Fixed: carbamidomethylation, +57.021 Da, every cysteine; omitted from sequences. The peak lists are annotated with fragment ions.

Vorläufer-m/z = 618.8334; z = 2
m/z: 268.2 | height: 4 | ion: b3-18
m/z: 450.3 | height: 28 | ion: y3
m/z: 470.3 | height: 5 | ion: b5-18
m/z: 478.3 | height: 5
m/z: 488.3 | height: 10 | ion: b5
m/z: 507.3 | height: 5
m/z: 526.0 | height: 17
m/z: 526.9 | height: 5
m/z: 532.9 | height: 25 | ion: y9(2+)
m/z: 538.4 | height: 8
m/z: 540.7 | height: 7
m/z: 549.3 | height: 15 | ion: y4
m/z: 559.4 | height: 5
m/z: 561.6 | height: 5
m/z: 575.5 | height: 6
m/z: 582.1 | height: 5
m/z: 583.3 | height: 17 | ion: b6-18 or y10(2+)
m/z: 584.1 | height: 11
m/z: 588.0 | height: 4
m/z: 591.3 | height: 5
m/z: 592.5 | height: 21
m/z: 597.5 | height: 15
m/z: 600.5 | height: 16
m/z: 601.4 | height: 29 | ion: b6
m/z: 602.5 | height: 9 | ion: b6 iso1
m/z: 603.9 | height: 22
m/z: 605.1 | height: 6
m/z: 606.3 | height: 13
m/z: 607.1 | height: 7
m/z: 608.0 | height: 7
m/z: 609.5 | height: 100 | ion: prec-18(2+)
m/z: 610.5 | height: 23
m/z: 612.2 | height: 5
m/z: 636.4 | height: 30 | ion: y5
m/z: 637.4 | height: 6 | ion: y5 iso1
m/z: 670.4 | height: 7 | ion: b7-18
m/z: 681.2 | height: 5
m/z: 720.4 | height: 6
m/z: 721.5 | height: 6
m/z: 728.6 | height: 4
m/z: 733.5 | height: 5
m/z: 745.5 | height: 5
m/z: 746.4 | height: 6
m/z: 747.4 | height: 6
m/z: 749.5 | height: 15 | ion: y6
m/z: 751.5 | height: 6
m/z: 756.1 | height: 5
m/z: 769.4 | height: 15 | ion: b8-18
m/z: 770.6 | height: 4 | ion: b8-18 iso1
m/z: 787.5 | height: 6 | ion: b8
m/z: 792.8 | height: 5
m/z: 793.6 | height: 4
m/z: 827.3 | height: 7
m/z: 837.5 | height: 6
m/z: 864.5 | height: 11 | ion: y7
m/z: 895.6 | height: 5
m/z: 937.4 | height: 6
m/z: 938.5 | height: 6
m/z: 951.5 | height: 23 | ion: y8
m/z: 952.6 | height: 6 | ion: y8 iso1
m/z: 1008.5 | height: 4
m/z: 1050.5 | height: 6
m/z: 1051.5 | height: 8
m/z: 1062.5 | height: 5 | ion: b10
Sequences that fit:
- ATISDLSVFQR (99%)
Chemical formula: C54H89N15O18; Calculated monoisotopic mass: 1235.6510 Da; Precursor error: +1.0 ppm; Matched intensity: 53%; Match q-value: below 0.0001; Source protein: Nephrocystin-3 (CGI_10004140, K1PNK7); Residues: 593-603; Protein's organism: Magallana gigas; Neutral mass: 1235.652 Da; Order not shown by the fragments: A1-T2, F9-Q10

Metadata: The biological source of the sample is Magallana gigas. Sample details: material: gill mitochondria; extract: phosphoprotein-enriched mitochondrial proteins. Proteins were subjected to digestion with trypsin. Fragments were measured at unit resolution, so match them within 0.5 m/z.